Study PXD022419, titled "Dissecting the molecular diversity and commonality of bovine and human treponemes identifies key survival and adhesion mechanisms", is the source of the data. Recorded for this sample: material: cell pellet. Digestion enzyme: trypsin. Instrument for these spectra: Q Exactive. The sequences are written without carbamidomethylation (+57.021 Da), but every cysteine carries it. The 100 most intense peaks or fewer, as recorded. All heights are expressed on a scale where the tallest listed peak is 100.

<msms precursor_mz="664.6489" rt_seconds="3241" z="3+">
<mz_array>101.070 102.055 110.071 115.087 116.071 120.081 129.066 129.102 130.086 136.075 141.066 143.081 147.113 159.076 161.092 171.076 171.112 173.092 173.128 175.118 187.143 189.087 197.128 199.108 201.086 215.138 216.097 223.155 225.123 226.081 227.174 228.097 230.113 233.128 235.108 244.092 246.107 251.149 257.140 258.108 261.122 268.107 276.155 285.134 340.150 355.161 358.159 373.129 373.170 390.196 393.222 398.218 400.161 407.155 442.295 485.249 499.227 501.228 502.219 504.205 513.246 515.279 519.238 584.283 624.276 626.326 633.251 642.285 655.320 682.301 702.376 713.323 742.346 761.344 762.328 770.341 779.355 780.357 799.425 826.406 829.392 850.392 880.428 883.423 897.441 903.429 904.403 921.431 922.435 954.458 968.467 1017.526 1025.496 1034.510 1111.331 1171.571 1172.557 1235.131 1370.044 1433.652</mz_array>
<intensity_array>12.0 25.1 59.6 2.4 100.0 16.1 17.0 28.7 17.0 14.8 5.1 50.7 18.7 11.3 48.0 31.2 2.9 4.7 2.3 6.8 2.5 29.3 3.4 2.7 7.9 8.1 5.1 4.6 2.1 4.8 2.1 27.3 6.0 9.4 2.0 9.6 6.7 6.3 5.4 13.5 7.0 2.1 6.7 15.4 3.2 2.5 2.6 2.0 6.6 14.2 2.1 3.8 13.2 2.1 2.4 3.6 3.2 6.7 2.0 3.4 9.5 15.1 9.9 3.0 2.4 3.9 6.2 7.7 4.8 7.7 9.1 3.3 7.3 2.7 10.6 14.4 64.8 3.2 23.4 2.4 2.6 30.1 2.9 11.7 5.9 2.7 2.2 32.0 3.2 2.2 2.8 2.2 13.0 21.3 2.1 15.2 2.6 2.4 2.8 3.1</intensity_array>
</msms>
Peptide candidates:
  STGAEIDFHLAAPYENEK (0.99)
Modifications: none | Precursor error: -1.2 ppm | Intensity explained: 73% | Bond coverage: 13 of 17 | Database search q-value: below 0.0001 | Precursor neutral mass: 1990.925 Da | Residues whose order the peaks leave open: S1-T2, A4-I6, D7-F8
Peak annotations: 101.070 int GA-CO; 102.055 Imm-E; 110.071 Imm-H; 115.087 int AA-CO; 120.081 Imm-F; 129.066 int GA; 129.102 y1-H2O; 130.086 y1-NH3; 136.075 Imm-Y; 141.066 int TG-H2O; 143.081 int AA; 147.113 y1; 159.076 int TG; 161.092 a2; 171.076 b2-H2O; 173.092 int AE-CO; 189.087 b2; 201.086 int AE; 216.097 int EN-CO; 223.155 int HL-CO; 226.081 int EN-H2O; 228.097 b3-H2O; 230.113 int TGA; 233.128 int PY-CO; 244.092 int EN; 246.107 b3; 251.149 int HL; 257.140 int FH-CO; 258.108 int GAE; 261.122 int PY; 276.155 y2; 285.134 int FH; 340.150 int EID-H2O; 358.159 int EID; 373.170 y3-NH3; 390.196 y3; 393.222 int HLAA; 398.218 int FHL; 400.161 int DFH; 407.155 int YEN; 501.228 y4-H2O; 502.219 y4-NH3; 504.205 int PYEN; 513.246 int IDFH; 519.238 y4; 633.251 int PYENE; 682.301 y5; 761.344 y6-H2O; 762.328 y6-NH3; 779.355 y6; 780.357 y6 iso1; 829.392 y14-H2O++; 850.392 y7; 903.429 y8-H2O; 904.403 y8-NH3; 921.431 y8; 922.435 y8 iso1; 1034.510 y9; 1171.571 y10; 1433.652 y12